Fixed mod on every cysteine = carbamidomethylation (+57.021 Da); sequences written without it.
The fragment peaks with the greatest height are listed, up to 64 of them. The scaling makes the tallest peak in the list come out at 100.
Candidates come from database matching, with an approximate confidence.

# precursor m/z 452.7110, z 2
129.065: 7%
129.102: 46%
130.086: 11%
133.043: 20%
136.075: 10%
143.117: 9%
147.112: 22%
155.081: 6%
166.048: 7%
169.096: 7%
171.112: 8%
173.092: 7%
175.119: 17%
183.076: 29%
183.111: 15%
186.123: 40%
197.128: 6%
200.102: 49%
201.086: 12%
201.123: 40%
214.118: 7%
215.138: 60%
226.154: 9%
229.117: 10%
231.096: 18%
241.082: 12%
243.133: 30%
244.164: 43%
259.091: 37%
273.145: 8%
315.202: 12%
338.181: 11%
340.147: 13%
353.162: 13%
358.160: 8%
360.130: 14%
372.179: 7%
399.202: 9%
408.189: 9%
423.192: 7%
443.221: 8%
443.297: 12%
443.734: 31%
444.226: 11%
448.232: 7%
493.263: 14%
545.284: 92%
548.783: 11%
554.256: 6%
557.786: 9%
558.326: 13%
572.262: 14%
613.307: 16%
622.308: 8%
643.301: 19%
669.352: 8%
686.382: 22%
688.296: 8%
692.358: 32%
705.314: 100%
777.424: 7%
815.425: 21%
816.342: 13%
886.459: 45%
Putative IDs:
#1 AQCPLCR - fairly high
Modifications: only the fixed ones
Theoretical neutral mass: 903.4055 Da
Error: +2.2 ppm
Share of listed intensity explained: 29%
Bonds covered: 4 of 6
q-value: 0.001
Measured neutral mass: 903.407 Da
Order not fixed by the main ion series: A1-Q2, L5-C6
Peak annotations:
imm(C(cam)): 133.04
y_1: 175.12
b_2-17: 183.08
b_2: 200.10
y_4^2+: 273.15
y_5^2+: 353.16
b_3: 360.13
y_3: 448.23
y_4: 545.28
y_5: 705.31
y_6-17: 816.34

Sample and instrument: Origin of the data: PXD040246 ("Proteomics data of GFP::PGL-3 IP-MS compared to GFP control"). Sample from Caenorhabditis elegans. Sample conditions: material: embryos; treatment: heat stress (26 °C); extract: GFP-Trap immunoprecipitation. Enzyme: trypsin. Acquisition: HCD on Orbitrap Exploris 480.